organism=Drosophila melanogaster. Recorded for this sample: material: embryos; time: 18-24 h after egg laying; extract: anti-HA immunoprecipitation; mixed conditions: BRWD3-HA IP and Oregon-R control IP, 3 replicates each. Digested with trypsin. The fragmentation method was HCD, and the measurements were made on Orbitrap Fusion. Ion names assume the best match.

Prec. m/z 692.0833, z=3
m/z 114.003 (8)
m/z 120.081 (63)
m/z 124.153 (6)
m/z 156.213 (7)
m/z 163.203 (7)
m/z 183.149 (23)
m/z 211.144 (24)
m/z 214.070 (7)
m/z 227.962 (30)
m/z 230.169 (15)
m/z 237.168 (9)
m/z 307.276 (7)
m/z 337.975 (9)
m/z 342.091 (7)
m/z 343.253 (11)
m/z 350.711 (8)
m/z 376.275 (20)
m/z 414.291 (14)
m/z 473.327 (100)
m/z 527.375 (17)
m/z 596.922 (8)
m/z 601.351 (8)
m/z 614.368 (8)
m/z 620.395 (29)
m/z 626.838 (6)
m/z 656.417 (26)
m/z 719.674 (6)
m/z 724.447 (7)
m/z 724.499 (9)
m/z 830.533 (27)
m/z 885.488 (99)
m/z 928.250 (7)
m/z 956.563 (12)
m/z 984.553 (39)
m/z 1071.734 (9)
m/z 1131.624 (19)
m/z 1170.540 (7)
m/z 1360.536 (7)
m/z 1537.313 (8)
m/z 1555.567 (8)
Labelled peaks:
y1 +K[TMT6plex]	376.28
y2 +P	473.33
y2²⁺	237.17
y3 +F	620.40
y5 +PI	830.53
b1 +[TMT6plex]-L	343.25
b2 +A	414.29
b3 +L	527.38
b4 +E	656.42
b6 +ND	885.49
b7 +V	984.55
b8 +F	1131.62
a7	956.56
internal IP-CO	183.15
internal IP	211.14
imm F	120.08
tag ion	230.17
ID: [TMT6plex]-LALENDVFIPIFPK[TMT6plex] [firm, 99%]
Mods: a TMT 6/10/11-plex tag on the N-terminus and a TMT 6/10/11-plex tag on K14
Monoisotopic mass: 2073.2280 Da
Precursor mass error: +0.0 ppm
Share of listed intensity explained: 74%
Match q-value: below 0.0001